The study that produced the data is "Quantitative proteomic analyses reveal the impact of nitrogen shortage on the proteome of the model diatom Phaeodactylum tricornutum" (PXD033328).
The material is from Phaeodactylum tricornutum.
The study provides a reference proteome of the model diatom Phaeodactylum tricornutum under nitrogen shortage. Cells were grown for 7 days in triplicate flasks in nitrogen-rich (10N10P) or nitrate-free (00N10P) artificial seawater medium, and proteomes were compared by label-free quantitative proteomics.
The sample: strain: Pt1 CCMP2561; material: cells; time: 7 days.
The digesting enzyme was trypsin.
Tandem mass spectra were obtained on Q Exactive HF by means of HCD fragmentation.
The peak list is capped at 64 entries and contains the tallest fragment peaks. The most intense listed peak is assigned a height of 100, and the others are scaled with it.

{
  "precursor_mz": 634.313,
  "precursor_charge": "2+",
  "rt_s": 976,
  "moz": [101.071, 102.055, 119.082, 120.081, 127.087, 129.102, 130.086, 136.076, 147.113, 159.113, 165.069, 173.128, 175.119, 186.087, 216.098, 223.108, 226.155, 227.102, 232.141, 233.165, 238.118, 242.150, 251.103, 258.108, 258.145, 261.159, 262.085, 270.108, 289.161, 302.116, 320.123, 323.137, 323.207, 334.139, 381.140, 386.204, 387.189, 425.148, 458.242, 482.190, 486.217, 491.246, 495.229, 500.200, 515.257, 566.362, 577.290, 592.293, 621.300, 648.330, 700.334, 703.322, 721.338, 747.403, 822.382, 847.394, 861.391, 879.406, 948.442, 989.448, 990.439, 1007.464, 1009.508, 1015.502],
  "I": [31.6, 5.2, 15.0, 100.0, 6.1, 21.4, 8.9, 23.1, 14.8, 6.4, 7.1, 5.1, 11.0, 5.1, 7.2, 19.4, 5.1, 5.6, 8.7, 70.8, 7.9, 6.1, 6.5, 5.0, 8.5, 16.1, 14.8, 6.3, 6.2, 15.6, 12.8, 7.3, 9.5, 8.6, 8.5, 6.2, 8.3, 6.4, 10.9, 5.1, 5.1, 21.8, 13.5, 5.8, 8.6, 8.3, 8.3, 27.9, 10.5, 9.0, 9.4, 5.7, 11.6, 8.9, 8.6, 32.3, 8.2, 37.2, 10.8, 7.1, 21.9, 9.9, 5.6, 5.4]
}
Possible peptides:
1. FLQGTETSQEK - 0.99
Modified residues: none | Molecular formula: C54H86N14O21 | Intensity explained: 57% | Bond coverage: 7 of 10 | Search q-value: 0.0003 | Precursor neutral mass: 1266.611 Da | Order taken from the database: F1-L2, S8-E10
Identified fragments:
| m/z | ion |
|---|---|
| 101.071 | Q immonium |
| 102.055 | E immonium |
| 120.081 | F immonium |
| 129.102 | y1-H2O |
| 130.086 | y1-NH3 |
| 147.113 | y1 |
| 186.087 | internal QG |
| 216.098 | internal SQ |
| 233.165 | a2 |
| 242.150 | internal LQ |
| 258.108 | internal QE |
| 258.145 | y2-H2O |
| 261.159 | b2 |
| 386.204 | y3-H2O |
| 387.189 | y3-NH3 |
| 491.246 | y4 |
| 495.229 | y9-H2O++ |
| 592.293 | y5 |
| 703.322 | y6-H2O |
| 721.338 | y6 |
| 822.382 | y7 |
| 861.391 | y8-H2O |
| 879.406 | y8 |
| 989.448 | y9-H2O |
| 990.439 | y9-NH3 |
| 1007.464 | y9 |
Likely co-fragmented peptide: SYSVQANPEGGR [z=2] - y1 175.119, y2 232.141, b2 251.103, y3 289.161, y5 515.257, y7 700.334, b8 847.394